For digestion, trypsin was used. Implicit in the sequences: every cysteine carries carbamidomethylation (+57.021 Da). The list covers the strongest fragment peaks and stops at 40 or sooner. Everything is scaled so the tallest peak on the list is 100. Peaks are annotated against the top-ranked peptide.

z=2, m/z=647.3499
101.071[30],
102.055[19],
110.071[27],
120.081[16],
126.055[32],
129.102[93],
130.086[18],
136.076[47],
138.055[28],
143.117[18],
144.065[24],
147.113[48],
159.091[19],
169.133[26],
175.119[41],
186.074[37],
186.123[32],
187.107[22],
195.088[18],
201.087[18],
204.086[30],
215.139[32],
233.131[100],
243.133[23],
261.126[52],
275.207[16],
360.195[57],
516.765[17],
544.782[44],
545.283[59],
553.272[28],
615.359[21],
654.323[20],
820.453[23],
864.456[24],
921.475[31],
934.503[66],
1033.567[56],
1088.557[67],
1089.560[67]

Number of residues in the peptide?
11 residues in total.

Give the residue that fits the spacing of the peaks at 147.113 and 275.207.
The spacing comes out at 128.094. That corresponds to lysine (K), residue mass 128.095.

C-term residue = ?
The residue is lysine (K).

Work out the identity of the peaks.
102.055 is immonium E, 129.102 is y1-H2O, 130.086 is y1-NH3, 147.113 is y1, 233.131 is a2, 261.126 is b2, 275.207 is y2, 360.195 is b3, 820.453 is y7, 934.503 is y8, 1033.567 is y9

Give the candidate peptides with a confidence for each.
M[+15.9949]LVNATEMLKK [0.99]

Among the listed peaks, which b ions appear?
b2 and b3.

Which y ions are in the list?
y1, y2, y7, y8 and y9.

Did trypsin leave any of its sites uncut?
1 (after K10).

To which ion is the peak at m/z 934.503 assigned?
m/z 934.503: y8, the last 8 residues (NATEMLKK), charge 1+.